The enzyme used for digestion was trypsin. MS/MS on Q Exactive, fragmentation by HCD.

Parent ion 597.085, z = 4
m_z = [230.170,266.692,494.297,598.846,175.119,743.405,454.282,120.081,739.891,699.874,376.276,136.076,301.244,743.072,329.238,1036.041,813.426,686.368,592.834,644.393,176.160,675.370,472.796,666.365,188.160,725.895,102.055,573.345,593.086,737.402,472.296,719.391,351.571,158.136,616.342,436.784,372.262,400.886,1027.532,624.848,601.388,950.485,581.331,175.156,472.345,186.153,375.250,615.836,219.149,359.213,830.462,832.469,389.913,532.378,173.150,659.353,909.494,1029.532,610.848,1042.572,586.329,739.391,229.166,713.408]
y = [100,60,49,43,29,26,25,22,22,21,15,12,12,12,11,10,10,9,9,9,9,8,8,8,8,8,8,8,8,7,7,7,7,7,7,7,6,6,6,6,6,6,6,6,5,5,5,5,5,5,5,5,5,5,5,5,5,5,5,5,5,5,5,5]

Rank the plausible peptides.
(+229.16)-VGK(+229.16)EDSSSTEFVEK(+229.16)R
Est. probability: 99%

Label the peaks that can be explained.
mz,ion
102.055,imm E
120.081,imm F
175.119,y1
230.170,intact tag
266.692,y2(2+)
301.244,a1
329.238,b1
372.262,b3(2+)
436.784,b4(2+)
454.282,y5(2+)
494.297,b5(2+)
532.378,y2
581.331,b7(2+)
592.834,precursor-NH3(4+)
593.086,precursor-NH3(4+)+i
615.836,b8-H2O(2+)
616.342,b8-H2O(2+)+i
624.848,b8(2+)
644.393,y3-NH3
659.353,internal GK(+229.16)ED
666.365,b9-H2O(2+)
675.370,b9(2+)
686.368,y14(3+)
699.874,y10(2+)
739.891,b10(2+)
813.426,b11(2+)

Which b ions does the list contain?
b1, b3, b4, b5, b7, b8, b9, b10 and b11.

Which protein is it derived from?
Sorting nexin-2 (Snx2, Q9CWK8), residues 221 to 235.

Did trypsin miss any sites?
The missed-cleavage count is 2, with no cut after K3 and K14.

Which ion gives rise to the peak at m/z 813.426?
m/z 813.426 is due to b11(2+), that is, the first 11 residues (VGKEDSSSTEF), charge 2+.